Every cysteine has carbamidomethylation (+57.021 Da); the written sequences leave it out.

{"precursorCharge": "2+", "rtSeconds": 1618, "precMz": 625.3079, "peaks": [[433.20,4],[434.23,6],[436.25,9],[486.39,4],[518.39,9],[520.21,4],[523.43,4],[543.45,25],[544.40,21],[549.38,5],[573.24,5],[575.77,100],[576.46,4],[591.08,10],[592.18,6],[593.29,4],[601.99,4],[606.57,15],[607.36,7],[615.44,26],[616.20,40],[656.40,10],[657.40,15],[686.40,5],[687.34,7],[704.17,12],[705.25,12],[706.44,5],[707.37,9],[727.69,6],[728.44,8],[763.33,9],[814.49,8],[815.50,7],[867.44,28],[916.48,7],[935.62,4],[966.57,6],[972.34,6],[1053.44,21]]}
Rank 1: VPSVCSAISSDK, 99%
Mods: only the fixed ones; Share of listed intensity explained: 54%; Organism: Verticillium longisporum; Observed mass: 1248.601 Da; Order not fixed by the main ion series: S6-A7, S9-K12
Marked peaks: 434.23 = y8++ | 436.25 = y4+ | 518.39 = y10-H2O++ | 543.45 = b5+ | 549.38 = y5+ | 575.77 = y11++ | 616.20 = prec-H2O++ | 707.37 = y7+ | 814.49 = b8+ | 867.44 = y8+ | 966.57 = y9+ | 1053.44 = y10+

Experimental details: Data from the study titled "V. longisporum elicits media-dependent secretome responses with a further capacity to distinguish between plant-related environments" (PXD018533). The sample comes from Verticillium longisporum. The digesting enzyme was trypsin. The measurements used LTQ Orbitrap Velos as the mass spectrometer and CID for fragmentation. Fragment masses are of low resolution, good to about 0.5 m/z.